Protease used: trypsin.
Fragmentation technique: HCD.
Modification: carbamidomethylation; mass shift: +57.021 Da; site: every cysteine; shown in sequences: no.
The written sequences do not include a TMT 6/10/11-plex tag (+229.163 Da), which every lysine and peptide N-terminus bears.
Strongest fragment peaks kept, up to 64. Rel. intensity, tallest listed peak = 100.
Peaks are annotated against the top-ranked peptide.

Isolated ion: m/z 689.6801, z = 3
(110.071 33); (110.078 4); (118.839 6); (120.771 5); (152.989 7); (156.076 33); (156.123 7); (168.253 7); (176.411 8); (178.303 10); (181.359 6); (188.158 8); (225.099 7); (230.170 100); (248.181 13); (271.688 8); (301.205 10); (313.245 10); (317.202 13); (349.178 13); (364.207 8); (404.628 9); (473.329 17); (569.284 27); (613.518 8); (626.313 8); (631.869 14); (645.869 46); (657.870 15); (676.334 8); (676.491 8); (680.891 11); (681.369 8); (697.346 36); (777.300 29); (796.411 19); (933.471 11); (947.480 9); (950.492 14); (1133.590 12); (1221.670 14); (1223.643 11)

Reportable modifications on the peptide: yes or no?
No reportable modification.

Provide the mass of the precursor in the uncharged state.
2066.018 Da, from (m/z − 1.00728) × 3.

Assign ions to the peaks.
110.071: immonium H, 156.076: y(1), 225.099: y(2)-H2O, 230.170: whole tag, 317.202: b(1), 349.178: b(5) 2+, 569.284: b(3), 626.313: b(4), 645.869: b(8) 2+, 697.346: b(5), 777.300: y(6), 796.411: b(6), 933.471: b(7), 947.480: b(13)-H2O 2+

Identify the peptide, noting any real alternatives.
  SHDGAVHKPYNCSH (confidence 99%)

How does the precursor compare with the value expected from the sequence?
Calculated m/z: 689.6792; error: +1.3 ppm.

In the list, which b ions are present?
b1, b3, b4, b5, b6, b7 and b8.

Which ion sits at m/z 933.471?
Peak m/z 933.471 -> b(7): the first 7 residues (SHDGAVH), charge 1+.